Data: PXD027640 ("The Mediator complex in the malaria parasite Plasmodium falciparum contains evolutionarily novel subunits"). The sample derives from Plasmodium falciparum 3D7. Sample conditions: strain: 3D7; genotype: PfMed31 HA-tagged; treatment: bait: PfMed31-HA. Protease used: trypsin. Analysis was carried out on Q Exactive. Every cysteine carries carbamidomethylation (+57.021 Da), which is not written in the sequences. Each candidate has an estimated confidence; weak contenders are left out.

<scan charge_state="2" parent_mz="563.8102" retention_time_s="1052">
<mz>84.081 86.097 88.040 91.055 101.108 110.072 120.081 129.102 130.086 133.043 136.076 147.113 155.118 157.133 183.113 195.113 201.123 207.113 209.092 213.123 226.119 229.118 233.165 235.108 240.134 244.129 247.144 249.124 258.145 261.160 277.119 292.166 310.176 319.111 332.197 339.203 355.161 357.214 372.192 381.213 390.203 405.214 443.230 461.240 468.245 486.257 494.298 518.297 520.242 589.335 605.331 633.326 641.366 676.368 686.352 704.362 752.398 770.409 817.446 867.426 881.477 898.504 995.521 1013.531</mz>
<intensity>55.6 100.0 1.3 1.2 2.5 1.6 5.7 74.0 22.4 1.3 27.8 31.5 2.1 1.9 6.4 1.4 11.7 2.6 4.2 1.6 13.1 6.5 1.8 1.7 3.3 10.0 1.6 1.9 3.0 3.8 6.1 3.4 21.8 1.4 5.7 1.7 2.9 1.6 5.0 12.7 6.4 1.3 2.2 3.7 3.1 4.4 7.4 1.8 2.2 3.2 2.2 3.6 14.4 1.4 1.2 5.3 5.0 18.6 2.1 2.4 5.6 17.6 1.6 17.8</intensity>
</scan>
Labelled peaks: 84.081: immonium K-17, 86.097: immonium L/I, 88.040: immonium D, 101.108: immonium K, 120.081: immonium F, 129.102: y1-18, 130.086: y1-17, 136.076: immonium Y, 147.113: y1, 201.123: a2, 207.113: int AY-28, 229.118: b2, 233.165: int FL-28, 235.108: int AY, 240.134: int KE-18, 244.129: int DK, 249.124: int EF-28, 258.145: int KE, 261.160: int FL, 277.119: int EF, 292.166: y2-18, 310.176: y2, 332.197: int FLA, 339.203: b3-18, 357.214: b3, 372.192: int EFL-18, 381.213: y3, 390.203: int EFL, 405.214: int KEF, 461.240: int EFLA, 468.245: b4-18, 486.257: b4, 494.298: y4, 518.297: int KEFL, 520.242: int DKEF, 605.331: a5, 633.326: b5, 641.366: y5, 752.398: y6-18, 770.409: y6, 817.446: b7, 881.477: y7-17, 898.504: y7, 995.521: y8-18, 1013.531: y8
Ranking:
1. IDKEFLAYK [high, 99%]
PTMs: none
Elemental formula: C54H83N11O15
Calculated monoisotopic mass: 1125.6070 Da
Error: -1.0 ppm
Backbone bonds with an ion: 8 of 8
Neutral mass: 1125.606 Da
Residues the ladder does not order: none